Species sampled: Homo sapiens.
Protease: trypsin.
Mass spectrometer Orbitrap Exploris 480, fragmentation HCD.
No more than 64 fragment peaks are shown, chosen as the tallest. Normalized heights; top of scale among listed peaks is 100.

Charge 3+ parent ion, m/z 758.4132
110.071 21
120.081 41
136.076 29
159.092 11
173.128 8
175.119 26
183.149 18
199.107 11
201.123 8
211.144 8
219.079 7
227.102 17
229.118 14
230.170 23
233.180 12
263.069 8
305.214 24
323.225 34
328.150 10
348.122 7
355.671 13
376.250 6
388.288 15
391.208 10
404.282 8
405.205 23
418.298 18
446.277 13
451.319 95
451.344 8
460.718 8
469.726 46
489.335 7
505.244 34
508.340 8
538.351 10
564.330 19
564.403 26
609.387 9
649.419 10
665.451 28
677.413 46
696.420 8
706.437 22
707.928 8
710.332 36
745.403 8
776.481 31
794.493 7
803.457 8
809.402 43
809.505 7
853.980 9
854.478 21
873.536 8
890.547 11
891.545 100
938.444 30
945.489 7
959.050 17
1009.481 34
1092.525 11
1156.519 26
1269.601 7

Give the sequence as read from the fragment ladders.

The precursor, m/z 758.4132 with charge state 3+, has neutral mass 2272.218 Da.

y ions: C-terminus first, starting mass water plus a proton (19.018):
y1 451.319: +432.301 = K(+304.21)
y2 564.403: +113.084 = L/I
y3 665.451: +101.048 = T
y4 794.493: +129.042 = E
y5 891.545: +97.052 = P
Last y ion to MH+: 1381.68 = an unassigned stretch

b series, N-terminal residue first, counted from a proton (1.007):
b? 710.332: +709.325 = an unassigned stretch
b? 809.402: +99.070 = V
b? 938.444: +129.042 = E
b? 1009.481: +71.037 = A
b? 1156.519: +147.038 = M(+15.99)
b? 1269.601: +113.082 = L/I

b 1269.601 plus y 891.545 differs from the neutral mass plus two protons by 113.09 = L/I

These steps get as far as <709.325>VEAM(ox)LLPETLK(tmtpro), leaving the gaps open. Leu and Ile weigh the same, so both are written L.

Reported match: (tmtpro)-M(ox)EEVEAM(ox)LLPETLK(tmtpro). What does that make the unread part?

(tmtpro)-M(ox)EE accounts for the 709.325 gap (calc. 709.328).
The whole peptide comes to 2272.219 Da, against 2272.218 measured.

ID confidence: confident
Matched peaks: 305.214 whole tag; 328.150 internal-PET; 348.122 internal-EAM(ox); 446.277 y5++; 451.319 y1; 564.403 y2; 665.451 y3; 710.332 b3; 745.403 b4-CH4SO; 776.481 y4-H2O; 794.493 y4; 809.402 b4; 873.536 y5-H2O; 891.545 y5; 938.444 b5; 945.489 b6-CH4SO; 1009.481 b6; 1092.525 b7-CH4SO; 1156.519 b7; 1269.601 b8